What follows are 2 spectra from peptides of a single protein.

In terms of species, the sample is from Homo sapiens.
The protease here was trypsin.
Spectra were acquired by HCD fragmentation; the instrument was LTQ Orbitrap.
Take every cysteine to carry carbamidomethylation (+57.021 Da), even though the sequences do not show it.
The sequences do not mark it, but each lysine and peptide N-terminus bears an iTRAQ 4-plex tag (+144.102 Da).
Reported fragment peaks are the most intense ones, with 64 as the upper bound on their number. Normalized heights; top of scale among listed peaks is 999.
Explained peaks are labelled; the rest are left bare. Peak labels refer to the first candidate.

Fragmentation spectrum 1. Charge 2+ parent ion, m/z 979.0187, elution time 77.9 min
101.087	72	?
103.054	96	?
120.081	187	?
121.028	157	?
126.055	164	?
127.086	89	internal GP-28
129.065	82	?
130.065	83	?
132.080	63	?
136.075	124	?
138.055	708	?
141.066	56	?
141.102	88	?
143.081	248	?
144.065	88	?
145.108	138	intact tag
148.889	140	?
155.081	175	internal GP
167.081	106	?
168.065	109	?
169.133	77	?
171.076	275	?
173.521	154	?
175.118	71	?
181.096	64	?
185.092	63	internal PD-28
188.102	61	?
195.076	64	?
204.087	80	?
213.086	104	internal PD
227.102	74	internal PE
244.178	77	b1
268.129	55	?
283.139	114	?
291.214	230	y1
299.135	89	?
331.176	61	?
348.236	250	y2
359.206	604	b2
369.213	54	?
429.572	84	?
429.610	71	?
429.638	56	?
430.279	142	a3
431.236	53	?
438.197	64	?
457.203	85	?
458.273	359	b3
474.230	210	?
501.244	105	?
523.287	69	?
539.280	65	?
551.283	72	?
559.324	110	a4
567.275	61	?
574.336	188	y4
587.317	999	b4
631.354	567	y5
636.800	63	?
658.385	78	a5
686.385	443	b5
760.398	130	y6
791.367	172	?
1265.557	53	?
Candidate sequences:
1. VDVEVPDVSLEGPEGK (0.99)

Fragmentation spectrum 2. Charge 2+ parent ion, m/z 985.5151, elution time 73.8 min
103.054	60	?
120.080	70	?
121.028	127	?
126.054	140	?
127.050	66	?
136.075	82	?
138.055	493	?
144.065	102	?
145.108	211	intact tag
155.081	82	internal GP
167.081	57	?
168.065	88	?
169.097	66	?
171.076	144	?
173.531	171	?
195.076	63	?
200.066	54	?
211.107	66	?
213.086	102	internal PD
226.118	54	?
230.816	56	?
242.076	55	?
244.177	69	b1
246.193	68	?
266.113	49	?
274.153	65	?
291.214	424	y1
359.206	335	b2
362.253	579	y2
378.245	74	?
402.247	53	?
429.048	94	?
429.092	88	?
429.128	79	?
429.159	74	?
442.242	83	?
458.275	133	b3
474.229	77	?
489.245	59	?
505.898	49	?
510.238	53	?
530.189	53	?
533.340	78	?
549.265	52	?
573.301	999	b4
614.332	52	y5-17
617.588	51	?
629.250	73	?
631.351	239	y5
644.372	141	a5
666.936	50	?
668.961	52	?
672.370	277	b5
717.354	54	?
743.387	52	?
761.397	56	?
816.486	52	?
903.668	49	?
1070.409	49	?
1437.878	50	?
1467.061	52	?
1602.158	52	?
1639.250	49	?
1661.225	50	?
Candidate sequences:
1. VDVDVPDVNIEGPDAK (0.99)

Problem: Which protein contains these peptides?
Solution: Neuroblast differentiation-associated protein AHNAK (AHNAK, Q09666).